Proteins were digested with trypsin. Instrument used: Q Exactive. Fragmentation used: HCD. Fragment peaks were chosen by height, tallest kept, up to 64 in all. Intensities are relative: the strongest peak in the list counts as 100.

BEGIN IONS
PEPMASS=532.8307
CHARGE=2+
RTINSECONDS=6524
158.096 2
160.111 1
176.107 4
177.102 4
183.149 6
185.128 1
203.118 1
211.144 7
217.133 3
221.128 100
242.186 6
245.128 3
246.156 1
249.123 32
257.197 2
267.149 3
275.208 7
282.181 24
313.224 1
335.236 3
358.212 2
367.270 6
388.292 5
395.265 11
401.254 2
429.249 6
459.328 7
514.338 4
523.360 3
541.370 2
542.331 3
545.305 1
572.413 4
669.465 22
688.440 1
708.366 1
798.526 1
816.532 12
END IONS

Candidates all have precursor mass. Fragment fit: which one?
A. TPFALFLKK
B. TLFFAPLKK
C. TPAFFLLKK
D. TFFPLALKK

Option D. The counts of b and y ions that match are 2 for A, 2 for B, 2 for C and 8 for D.

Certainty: firm, 99%
Fragment ions: 183.149 -> int PL-CO | 185.128 -> int LA | 211.144 -> int PL | 217.133 -> int FP-CO | 221.128 -> a2 | 242.186 -> int LK | 245.128 -> int FP | 249.123 -> b2 | 257.197 -> y2-H2O | 275.208 -> y2 | 282.181 -> int PLA | 313.224 -> int ALK | 335.236 -> y6++ | 358.212 -> int FPL | 388.292 -> y3 | 395.265 -> int PLAL | 429.249 -> int FPLA | 459.328 -> y4 | 523.360 -> int PLALK | 572.413 -> y5 | 669.465 -> y6 | 816.532 -> y7